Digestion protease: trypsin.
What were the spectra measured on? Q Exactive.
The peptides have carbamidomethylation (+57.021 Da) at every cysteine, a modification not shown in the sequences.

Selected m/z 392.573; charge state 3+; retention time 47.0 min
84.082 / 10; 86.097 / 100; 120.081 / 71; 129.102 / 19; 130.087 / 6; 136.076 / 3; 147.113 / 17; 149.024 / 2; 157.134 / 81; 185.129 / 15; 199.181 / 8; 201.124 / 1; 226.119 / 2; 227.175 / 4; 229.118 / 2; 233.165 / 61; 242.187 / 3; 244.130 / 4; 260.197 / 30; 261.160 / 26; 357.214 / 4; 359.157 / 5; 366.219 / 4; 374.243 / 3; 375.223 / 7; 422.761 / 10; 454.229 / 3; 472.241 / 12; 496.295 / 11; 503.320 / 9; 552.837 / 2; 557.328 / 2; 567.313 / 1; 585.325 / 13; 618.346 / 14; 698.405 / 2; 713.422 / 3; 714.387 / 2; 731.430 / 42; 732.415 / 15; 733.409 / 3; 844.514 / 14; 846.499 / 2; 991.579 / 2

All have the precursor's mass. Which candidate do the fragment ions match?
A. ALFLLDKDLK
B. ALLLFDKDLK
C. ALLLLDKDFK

(A)

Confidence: 0.99
Marked peaks: y1 (147.113), y2 (260.197), y3 (375.223), y4 (503.320), y5 (618.346), y6 (731.430), y6 2+ (366.219), y7 (844.514), y7 2+ (422.761), y8 (991.579), y8 2+ (496.295), y9 2+ (552.837), b2 (185.129), y1-H2O (129.102), y1-NH3 (130.087), y2-H2O (242.187), y3-H2O (357.214), y6-H2O (713.422), a2 (157.134), int(LL-CO) (199.181), int(LD-CO) (201.124), int(LL) (227.175), int(LD) (229.118), int(LF-CO) (233.165), int(DK) (244.130), int(LF) (261.160), int(DKD) (359.157), int(LFL) (374.243), int(LDKD) (472.241), immonium K-NH3 (84.082), immonium L/I (86.097), immonium F (120.081)